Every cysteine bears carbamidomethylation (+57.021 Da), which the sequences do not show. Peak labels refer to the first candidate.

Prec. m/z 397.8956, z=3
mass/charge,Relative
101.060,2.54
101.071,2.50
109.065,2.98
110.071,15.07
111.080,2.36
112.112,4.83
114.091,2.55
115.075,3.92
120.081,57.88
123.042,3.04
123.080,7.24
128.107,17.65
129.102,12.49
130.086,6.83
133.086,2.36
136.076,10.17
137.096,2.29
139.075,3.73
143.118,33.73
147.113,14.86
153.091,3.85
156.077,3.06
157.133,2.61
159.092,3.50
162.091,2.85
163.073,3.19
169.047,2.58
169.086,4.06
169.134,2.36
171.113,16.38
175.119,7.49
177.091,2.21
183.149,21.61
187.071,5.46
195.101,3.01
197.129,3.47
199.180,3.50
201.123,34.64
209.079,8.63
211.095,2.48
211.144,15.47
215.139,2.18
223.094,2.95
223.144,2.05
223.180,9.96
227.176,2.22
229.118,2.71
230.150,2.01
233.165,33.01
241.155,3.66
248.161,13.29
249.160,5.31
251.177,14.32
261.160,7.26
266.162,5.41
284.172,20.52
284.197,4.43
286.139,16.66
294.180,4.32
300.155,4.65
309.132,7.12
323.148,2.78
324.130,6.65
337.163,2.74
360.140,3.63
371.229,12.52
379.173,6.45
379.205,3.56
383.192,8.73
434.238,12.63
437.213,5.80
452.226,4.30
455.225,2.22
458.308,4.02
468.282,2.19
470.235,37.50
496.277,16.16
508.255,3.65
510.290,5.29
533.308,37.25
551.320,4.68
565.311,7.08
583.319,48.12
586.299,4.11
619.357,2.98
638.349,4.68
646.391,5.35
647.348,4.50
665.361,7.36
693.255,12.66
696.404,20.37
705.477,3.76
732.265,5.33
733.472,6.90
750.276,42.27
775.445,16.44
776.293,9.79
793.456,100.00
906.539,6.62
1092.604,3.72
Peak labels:
147.113 y1
284.172 y2
470.235 y4
583.319 y5
696.404 y6
793.456 y7
906.539 y8
1092.604 y10
171.113 b2
286.139 b3
496.277 b5
129.102 y1-18
130.086 y1-17
266.162 y2-18
452.226 y4-18
565.311 y5-18
775.445 y7-18
143.118 a2
468.282 a5
284.197 int. LLG
300.155 int. ADI
324.130 int. GEH
437.213 int. LGEH
510.290 int. PLLGE
647.348 int. PLLGEH
110.071 imm. H
Best match: VADIPLLGEHK
Assignment confidence: 99%
Modified residues: none
Formula: C54H90N14O16
Monoisotopic mass: 1190.6659 Da
Precursor error: -0.8 ppm
Explained intensity: 43%
Bonds covered: 9 of 10
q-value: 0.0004

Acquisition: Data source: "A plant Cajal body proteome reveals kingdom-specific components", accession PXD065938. Taxon: Nicotiana benthamiana. Sample details: material: leaf nuclear fractions and isolated Cajal bodies; extract: fluorescence-activated sorted nuclei and particles, crosslink reversed; method: label-free, Orbitrap Exploris 480, top20 HCD; pooled peak list. The proteins had been digested by trypsin. Fragment m/z values are singly charged equivalents where a charge could be assigned, and as recorded otherwise.